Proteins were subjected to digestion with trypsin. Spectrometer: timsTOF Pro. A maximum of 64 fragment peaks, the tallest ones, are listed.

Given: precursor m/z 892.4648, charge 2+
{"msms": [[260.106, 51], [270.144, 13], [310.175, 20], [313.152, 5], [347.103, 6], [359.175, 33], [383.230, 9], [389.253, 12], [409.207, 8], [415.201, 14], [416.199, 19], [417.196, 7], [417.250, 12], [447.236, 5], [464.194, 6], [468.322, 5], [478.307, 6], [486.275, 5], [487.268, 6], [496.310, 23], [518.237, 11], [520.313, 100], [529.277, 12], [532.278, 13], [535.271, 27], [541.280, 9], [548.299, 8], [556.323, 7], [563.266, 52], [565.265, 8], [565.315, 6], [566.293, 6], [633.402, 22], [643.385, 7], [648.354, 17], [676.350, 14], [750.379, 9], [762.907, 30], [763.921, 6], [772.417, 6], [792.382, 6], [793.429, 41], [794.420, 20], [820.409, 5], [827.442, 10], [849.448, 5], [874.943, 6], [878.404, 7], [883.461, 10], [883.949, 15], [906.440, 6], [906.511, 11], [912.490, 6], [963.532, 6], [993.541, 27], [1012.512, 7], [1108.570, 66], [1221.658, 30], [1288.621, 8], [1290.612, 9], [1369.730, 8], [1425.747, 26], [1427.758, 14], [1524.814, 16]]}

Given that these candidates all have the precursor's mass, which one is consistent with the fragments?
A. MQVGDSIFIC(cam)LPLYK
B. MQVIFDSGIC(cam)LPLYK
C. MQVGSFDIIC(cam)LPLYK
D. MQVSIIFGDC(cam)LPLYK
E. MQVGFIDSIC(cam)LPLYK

Answer: E (MQVGFIDSIC(cam)LPLYK). Matched b and y fragment ions: 12 for A, 12 for B, 12 for C, 9 for D and 17 for E.

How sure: 0.99
Peak identities: b2 = 260.106; y2 = 310.175; b3 = 359.175; b4 = 416.199; int(VGFI) = 417.250; y4 = 520.313; a5 = 535.271; b5 = 563.266; y5 = 633.402; a6 = 648.354; b6 = 676.350; y13^2 = 762.907; y6 = 793.429; b8 = 878.404; precursor-H2O^2 = 883.461; precursor-NH3^2 = 883.949; y7 = 906.511; y8 = 993.541; y9 = 1108.570; y10 = 1221.658; y12 = 1425.747; y13 = 1524.814